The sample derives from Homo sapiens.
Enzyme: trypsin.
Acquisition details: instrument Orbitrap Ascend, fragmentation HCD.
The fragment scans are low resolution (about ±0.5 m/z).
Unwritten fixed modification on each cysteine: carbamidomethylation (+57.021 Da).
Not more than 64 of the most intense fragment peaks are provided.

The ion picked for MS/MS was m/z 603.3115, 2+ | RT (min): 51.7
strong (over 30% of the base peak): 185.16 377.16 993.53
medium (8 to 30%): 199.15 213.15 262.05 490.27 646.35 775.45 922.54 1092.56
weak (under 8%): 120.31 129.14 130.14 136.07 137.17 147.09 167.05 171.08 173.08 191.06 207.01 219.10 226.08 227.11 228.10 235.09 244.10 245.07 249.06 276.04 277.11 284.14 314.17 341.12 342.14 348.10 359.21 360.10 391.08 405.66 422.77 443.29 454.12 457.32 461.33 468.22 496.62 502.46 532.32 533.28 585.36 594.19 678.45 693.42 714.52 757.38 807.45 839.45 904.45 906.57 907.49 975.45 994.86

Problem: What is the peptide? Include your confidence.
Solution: IVAFENAFER(+10), probability 0.99

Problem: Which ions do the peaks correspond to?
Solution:
| m/z | ion |
|---|---|
| 993.53 | y8 |
| 185.16 | y1 or a2 |
| 922.54 | y7 |
| 775.45 | y6 |
| 646.35 | y5 |
| 213.15 | b2 |
| 1092.56 | y9 |
| 284.14 | b3 |
| 532.32 | y4 |
| 461.33 | y3 |
| 314.17 | y2 |
| 757.38 | y6-H2O |
| 975.45 | y8-H2O |
| 443.29 | y3-H2O |
| 904.45 | y7-H2O |